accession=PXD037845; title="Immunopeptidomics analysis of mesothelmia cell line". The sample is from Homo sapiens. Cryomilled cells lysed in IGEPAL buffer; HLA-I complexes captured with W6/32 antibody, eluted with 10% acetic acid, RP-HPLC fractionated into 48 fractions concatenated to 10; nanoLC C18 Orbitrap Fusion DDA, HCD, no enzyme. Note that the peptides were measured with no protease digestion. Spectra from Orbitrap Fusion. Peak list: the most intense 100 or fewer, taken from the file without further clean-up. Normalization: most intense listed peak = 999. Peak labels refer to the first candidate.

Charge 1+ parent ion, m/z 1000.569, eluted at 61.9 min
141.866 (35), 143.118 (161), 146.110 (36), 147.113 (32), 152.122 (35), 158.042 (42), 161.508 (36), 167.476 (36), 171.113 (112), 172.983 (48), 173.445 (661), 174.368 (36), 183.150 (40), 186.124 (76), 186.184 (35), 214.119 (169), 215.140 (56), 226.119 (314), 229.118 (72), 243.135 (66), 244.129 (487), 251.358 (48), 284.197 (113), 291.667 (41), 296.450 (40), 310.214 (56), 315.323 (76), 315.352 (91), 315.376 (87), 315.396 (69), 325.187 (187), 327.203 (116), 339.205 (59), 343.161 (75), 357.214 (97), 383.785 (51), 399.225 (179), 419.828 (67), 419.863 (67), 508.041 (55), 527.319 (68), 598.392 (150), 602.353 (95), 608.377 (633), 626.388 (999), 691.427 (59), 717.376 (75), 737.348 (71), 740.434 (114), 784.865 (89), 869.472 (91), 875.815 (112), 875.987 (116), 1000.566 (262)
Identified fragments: 602.353 y5+; 717.376 y6+; 171.113 b2+; 284.197 b3+; 399.225 b4+; 527.319 b5+; 626.388 b6+; 740.434 b7+; 869.472 b8+; 243.135 y2-H2O+; 608.377 b6-H2O+; 143.118 a2+; 598.392 a6+; 1000.566 parent+; 343.161 int VNE; 357.214 int IDK
Top candidate: GLIDKVNEL (0.99)
Modified residues: none
Theoretical neutral mass: 999.5601 Da
Share of listed intensity explained: 46%
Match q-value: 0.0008
From protein: Signal recognition particle subunit SRP54 (SRP54, P61011)
Precursor neutral mass: 999.562 Da
Order not shown by the fragments: G1-L2